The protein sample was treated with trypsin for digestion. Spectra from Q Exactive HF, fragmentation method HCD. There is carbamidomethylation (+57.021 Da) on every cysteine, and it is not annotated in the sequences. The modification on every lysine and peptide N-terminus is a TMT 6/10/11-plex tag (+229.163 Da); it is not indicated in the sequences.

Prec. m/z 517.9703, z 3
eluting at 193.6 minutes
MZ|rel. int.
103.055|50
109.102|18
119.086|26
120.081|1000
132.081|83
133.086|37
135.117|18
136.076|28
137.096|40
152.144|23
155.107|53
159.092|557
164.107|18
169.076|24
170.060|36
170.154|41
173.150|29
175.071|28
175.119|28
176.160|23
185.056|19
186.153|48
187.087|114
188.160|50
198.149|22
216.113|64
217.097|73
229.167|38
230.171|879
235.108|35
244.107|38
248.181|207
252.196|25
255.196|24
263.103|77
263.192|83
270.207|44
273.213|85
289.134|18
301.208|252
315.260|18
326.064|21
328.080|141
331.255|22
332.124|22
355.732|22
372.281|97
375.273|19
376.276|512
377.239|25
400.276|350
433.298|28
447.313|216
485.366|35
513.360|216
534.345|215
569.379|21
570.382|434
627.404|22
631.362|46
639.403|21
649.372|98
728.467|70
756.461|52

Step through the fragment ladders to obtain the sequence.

Charge 3+ and m/z 517.9703 put the neutral mass of the precursor at 1550.889 Da.

Take water plus a proton (19.018) as the start and read the y series from the C-terminus:
y1 376.276: +357.258 = K(+229.16)
y2 447.313: +71.037 = A
y3 534.345: +87.032 = S
y4 649.372: +115.027 = D
Last y ion to MH+: 902.52 = an unassigned stretch

b series, read from the N-terminus, beginning at a proton (1.007):
b1 301.208: +300.201 = A with the terminal +229.16
b2 400.276: +99.068 = V
b3 513.360: +113.084 = L/I
b4 570.382: +57.022 = G
b5 756.461: +186.079 = W

Across the two ladders, b 756.461 to the complement of y 649.372: 147.07 = F

The match is the peptide AVLGWFDSAK. Its calculated mass is 1550.886 Da. The ladders do not distinguish L from I.

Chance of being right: 99%
Assigned peaks: {"376.276": "y1", "447.313": "y2", "534.345": "y3", "649.372": "y4", "301.208": "b1", "400.276": "b2", "513.360": "b3", "570.382": "b4", "756.461": "b5", "631.362": "y4-18", "273.213": "a1", "372.281": "a2", "485.366": "a3", "728.467": "a5", "216.113": "internal GW-28", "235.108": "internal FD-28", "244.107": "internal GW", "263.103": "internal FD", "120.081": "imm. F", "159.092": "imm. W", "230.171": "tag ion"}